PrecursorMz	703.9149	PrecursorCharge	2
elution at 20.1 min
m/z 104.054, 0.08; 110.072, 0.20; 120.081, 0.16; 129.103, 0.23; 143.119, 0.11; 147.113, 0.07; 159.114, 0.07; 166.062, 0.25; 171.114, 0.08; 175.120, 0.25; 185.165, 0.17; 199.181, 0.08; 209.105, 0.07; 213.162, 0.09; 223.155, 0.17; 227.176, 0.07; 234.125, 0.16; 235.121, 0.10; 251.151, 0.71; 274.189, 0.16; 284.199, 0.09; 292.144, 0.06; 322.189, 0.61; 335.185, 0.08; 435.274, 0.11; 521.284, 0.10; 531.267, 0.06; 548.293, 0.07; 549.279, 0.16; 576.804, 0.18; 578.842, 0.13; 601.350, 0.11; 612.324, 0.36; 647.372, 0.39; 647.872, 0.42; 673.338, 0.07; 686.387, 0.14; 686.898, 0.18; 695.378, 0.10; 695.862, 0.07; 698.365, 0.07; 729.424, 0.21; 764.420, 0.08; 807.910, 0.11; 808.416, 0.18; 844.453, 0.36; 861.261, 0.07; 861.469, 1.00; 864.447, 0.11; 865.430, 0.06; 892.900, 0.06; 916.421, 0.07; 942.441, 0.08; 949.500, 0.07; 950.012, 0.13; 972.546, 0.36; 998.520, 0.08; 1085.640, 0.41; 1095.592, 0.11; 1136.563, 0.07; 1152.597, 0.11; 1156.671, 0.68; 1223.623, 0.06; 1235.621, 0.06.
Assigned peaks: y1 +R (175.120), y2 +V (274.189), y6 (729.424), y7 +D (844.453), y8 +K (972.546), y9 +L (1085.640), y10 +A (1156.671), y10++ (578.842), y11++ +H (647.372), b2 +LH (251.151), b3 +A (322.189), b4 +L (435.274), a2 (223.155), int(HA) (209.105), imm(H) (110.072), y11++ iso1 (647.872)
Candidates:
  LHALKDVNLEVR, probability 99%
Theoretical neutral mass: 1405.8041 Da
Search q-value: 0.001
Source protein: Amino acid ABC transporter ATP-binding protein, PAAT family (TC 3.A.1.3.-) (SAMN02745219_03355, A0A1M6M7Z5)
Protein positions: 16-27
Observed mass: 1405.815 Da
Stretches of unproven order: V7-E10

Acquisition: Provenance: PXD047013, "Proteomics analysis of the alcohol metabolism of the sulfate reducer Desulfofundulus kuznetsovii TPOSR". The sample originates from Desulfofundulus sp. TPOSR. The sample: strain: TPOSR (DSM 110707); genome: GCF_011393055.1; material: cells; treatment: lactate (20 mM) as electron donor; time: mid-exponential phase. Peptides were produced with trypsin as the protease. Mass spectrometer: Orbitrap Exploris 480. Fragmentation method: HCD.